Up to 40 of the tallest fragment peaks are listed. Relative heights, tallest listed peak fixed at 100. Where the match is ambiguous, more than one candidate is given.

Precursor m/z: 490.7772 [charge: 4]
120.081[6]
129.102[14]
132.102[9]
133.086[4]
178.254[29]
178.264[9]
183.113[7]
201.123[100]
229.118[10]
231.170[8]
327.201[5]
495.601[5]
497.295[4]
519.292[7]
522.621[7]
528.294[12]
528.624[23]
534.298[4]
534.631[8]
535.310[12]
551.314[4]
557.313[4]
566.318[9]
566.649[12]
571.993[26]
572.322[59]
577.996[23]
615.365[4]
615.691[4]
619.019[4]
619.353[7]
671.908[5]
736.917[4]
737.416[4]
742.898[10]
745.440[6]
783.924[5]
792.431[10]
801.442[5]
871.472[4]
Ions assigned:
y1 +I	132.102
y2 +V	231.170
y9++	551.314
y10++ +K	615.365
y11++ +L	671.908
y12++ +F	745.440
y12+++	497.295
y13+++ +N	535.310
y14+++ +Q	577.996
y15+++ +L	615.691
b2 +DL	229.118
a2	201.123
Imm-F	120.081
Leading candidate: DLQNFLKKENKNEKVI, 0.99
Modifications: none | Chemical formula: C87H146N24O27 | Calculated mass: 1959.0789 Da | Explained intensity: 40% | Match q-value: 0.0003 | Protein: Protein S100-A9 (S100A9, P06702) | Position in protein: 44-59

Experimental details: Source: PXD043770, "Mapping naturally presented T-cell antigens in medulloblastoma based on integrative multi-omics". The sample is from Homo sapiens. Sample conditions: material: brain tumor tissue; clinical group: medulloblastoma; extract: HLA class II immunoprecipitation (Tü39 and L243). The peptides under study were measured in the absence of a protease digestion step. Instrument: Orbitrap Fusion Lumos (fragmentation by HCD).